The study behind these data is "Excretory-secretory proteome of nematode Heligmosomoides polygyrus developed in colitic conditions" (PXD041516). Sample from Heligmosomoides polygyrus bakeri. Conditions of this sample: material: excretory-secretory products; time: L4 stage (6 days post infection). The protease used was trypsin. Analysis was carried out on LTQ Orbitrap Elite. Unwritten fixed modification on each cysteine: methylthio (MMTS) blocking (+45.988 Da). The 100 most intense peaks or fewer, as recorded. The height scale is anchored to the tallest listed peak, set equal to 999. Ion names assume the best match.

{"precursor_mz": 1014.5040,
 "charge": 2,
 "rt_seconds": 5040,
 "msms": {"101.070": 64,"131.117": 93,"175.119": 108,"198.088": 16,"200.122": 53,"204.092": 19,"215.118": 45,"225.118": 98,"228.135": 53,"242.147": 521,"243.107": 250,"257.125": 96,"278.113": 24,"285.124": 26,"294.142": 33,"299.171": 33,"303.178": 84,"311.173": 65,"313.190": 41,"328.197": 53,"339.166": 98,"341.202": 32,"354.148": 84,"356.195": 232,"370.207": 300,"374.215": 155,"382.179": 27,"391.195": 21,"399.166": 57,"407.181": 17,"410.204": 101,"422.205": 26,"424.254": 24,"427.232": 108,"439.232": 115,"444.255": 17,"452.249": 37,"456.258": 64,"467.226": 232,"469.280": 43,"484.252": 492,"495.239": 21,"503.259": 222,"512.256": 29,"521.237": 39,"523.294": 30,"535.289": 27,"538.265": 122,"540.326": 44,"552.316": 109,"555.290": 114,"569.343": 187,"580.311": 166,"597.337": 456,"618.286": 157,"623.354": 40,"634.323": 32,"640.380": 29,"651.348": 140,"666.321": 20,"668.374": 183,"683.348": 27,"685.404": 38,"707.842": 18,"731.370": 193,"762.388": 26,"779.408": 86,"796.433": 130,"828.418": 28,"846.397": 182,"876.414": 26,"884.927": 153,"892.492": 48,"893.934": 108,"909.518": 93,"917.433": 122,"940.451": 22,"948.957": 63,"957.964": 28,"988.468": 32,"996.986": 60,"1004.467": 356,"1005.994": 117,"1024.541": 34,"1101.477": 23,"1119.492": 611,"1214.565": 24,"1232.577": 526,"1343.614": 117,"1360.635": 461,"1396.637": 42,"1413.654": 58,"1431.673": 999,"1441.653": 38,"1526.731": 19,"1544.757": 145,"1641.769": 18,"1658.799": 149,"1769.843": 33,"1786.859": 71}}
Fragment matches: imm(Q) (101.070), y(1) (175.119), internal-NI (228.135), internal-QN (243.107), internal-QQ (257.125), internal-NIA (299.171), y(2) (303.178), internal-IAQ (313.190), internal-QNI (356.195), b(3) (370.207), y(3) (374.215), internal-QNIA (427.232), a(4) (456.258), b(4)-NH3 (467.226), b(4) (484.252), y(4) (503.259), a(5) (569.343), b(5)-NH3 (580.311), b(5) (597.337), y(5) (618.286), a(6) (640.380), b(6)-NH3 (651.348), b(6) (668.374), y(6) (731.370), b(7)-NH3 (779.408), b(7) (796.433), y(7) (846.397), y(16)-H2O^2 (884.927), b(8)-NH3 (892.492), y(16)^2 (893.934), b(8) (909.518), y(8) (917.433), y(17)-H2O^2 (948.957), y(17)^2 (957.964), y(9) (1004.467), prec-NH3^2 (1005.994), b(9) (1024.541), y(10)-H2O (1101.477), y(10) (1119.492), y(11)-H2O (1214.565), y(11) (1232.577), y(12)-NH3 (1343.614), y(12) (1360.635), y(13)-H2O (1413.654), y(13) (1431.673), y(14) (1544.757), y(15)-NH3 (1641.769), y(15) (1658.799), y(16)-NH3 (1769.843), y(16) (1786.859)
Candidate: LQQNIAQLDSADLDEAQR [99%]
Modifications: none
Chemical formula: C83H138N26O33
Mass error: +0.7 ppm
Intensity explained: 76%
Bonds covered: 17 of 17
Organism: Heligmosomoides polygyrus
Stretches of unproven order: none